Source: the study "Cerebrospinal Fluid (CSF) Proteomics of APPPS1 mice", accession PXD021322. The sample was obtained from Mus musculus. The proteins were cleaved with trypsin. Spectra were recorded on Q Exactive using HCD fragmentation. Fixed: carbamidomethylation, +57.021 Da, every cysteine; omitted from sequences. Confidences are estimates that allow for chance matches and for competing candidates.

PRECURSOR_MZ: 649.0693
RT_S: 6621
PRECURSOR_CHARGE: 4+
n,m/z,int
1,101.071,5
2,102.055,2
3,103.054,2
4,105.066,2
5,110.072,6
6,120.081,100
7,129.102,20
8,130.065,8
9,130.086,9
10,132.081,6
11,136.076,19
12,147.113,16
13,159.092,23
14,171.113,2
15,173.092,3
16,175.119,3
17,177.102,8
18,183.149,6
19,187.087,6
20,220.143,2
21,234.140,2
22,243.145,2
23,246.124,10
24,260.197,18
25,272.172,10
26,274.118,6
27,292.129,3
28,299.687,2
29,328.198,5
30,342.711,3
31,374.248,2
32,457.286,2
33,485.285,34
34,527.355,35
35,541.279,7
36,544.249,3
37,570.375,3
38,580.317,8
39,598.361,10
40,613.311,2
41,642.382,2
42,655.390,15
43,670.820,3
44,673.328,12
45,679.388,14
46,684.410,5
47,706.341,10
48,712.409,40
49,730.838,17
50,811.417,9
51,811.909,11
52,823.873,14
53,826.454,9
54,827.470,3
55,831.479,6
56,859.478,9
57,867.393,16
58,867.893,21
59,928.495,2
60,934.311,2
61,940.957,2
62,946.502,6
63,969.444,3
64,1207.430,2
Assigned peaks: y1 +K 147.113, y2 +I 260.197, y5 +PAV 527.355, y6 +D 642.382, y12^2 673.328, y13^2 +D 730.838, y14^2 +W 823.873, y15^2 +S 867.393, y17^2 +GF 969.444, b4 485.285, b4^2 243.145, b5 +L 598.361, b5^2 299.687, b6 +G 655.390, b6^2 328.198, b7 +G 712.409, b8 +F 859.478, b9 +S 946.502, y1-18 129.102, y1-17 130.086, b4-18^2 234.140, b9-18 928.495, a4 457.286, a5 570.375, a7 684.410, a8 831.479, int. LG 171.113, int. SW-28 246.124, int. SW 274.118, int. GFS 292.129, imm(Q) 101.071, imm(E) 102.055, imm(F) 120.081, imm(W) 159.092, y15^2 M+1 867.893
Best hit: RLSQLGGFSWDNCDEGKDPAVIK selected as M+1
Reliability: 0.99
Formula: C112H174N32O37S
Bond coverage: 12 of 22
Organism: Mus musculus
Precursor neutral mass: 2592.248 Da (M+1 peak)
Order taken from the database: R1-Q4, N12-K17, P19-V21